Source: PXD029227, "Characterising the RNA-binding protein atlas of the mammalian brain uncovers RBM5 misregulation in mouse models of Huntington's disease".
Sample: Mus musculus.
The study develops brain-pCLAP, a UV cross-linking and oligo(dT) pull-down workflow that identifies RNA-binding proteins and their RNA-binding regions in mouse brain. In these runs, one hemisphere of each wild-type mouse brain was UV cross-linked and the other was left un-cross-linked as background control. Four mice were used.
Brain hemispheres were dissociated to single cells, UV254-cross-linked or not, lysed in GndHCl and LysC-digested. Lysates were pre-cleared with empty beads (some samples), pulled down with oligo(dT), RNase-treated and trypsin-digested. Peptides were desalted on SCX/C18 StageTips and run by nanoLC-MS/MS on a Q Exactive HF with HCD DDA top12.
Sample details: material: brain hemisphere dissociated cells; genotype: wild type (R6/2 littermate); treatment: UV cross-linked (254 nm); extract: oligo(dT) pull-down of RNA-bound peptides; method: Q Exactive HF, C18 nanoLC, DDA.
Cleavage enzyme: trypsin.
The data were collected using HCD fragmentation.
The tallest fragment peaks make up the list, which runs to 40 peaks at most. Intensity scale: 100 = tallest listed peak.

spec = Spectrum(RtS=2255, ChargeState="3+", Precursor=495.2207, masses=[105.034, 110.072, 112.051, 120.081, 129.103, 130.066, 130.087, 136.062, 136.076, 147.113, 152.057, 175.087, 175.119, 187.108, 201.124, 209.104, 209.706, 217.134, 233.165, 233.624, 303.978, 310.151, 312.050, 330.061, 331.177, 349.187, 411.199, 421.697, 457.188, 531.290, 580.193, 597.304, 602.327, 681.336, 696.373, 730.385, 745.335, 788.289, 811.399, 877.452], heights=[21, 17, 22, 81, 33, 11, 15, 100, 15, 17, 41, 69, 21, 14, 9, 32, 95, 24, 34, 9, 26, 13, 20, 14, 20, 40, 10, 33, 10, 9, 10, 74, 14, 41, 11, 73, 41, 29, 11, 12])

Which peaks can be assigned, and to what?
{"imm. H": 110.07, "imm. F": 120.08, "y(1)-H2O+": 129.10, "y(1)-NH3+": 130.09, "y(1)+": 147.11, "b(2)+": 209.10, "b(3)+": 310.15, "y(2)-H2O+": 331.18, "y(2)+": 349.19, "b(4)+": 457.19, "y(4)+": 597.30, "y(5)+": 696.37, "b(7)+": 788.29, "y(6)+": 811.40}

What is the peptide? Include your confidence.
AHTM(+15.99)TDDVTFW(+15.99)K [probable]